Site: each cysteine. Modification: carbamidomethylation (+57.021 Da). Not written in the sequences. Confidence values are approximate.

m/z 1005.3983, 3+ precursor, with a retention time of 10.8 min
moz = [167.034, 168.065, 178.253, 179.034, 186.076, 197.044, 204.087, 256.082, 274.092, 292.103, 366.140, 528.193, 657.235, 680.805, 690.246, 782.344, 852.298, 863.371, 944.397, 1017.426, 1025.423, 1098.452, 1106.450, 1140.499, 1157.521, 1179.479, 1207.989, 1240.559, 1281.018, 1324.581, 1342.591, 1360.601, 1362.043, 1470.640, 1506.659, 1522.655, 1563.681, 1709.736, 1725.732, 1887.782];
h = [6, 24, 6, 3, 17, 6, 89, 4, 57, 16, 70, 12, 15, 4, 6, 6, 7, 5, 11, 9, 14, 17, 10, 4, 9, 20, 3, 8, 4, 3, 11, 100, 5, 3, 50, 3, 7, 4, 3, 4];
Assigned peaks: nothing assigned
Peptide: no peptide assigned

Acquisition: Taxon: Homo sapiens. Conditions of this sample: material: blood plasma IgG; clinical group: healthy control. Enzyme: trypsin. Setup: Orbitrap Fusion Lumos, HCD.